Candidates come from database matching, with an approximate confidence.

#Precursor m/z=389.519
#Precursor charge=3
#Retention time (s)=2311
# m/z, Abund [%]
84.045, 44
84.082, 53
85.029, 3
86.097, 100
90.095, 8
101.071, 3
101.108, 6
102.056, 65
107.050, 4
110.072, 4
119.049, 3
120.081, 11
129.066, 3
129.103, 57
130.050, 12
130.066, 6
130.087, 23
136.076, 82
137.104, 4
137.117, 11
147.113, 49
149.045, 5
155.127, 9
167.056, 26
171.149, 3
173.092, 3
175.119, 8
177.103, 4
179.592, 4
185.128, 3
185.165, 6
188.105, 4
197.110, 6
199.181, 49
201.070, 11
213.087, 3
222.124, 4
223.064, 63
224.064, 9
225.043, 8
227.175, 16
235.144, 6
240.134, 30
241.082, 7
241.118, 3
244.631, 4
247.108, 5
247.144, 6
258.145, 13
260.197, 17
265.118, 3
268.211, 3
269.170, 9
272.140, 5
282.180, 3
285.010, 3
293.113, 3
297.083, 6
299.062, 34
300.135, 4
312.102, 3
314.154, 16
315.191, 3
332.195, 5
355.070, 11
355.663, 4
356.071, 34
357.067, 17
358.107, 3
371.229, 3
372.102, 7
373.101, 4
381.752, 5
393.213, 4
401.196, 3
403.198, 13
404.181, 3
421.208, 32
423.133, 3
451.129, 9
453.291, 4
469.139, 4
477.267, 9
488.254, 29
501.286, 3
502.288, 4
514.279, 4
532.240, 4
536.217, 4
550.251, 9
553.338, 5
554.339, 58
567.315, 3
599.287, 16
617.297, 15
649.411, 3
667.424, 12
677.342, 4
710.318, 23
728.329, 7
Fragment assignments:
- E-H2O immonium, 84.05
- K-NH3 immonium, 84.08
- L/I immonium, 86.10
- a1, 101.11
- E immonium, 102.06
- y1-H2O, 129.10
- y1-NH3, 130.09
- Y immonium, 136.08
- y1, 147.11
- b2-H2O, 240.13
- b2-NH3, 241.12
- y3++, 244.63
- b2, 258.15
- y2, 260.20
- a3, 393.21
- b3-H2O, 403.20
- b3-NH3, 404.18
- b3, 421.21
- y3, 488.25
- b4-H2O, 532.24
- b4, 550.25
- y4-H2O, 599.29
- y4, 617.30
- y5-H2O, 728.33
Likeliest peptide: KEYEEC[+125.0477]IK [confident, 99%]
Calculated mass: 1165.5325 Da | Bond coverage: 6 of 7 | From protein: Stress-induced-phosphoprotein 1 (Stip1, Q9VPN5) | Position in protein: 223-230 | Taxon: Drosophila melanogaster | Observed mass: 1165.535 Da | Residues the ladder does not order: K1-E2

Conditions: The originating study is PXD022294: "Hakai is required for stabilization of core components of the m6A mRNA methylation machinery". Organism: Drosophila melanogaster. Experimental condition: strain: S2R+; material: cells; silac mix: Hakai knockdown (heavy) vs lacZ control knockdown (light), forward. The enzyme used for digestion was trypsin. For these measurements the instrument was Q Exactive Plus and fragmentation was done by HCD.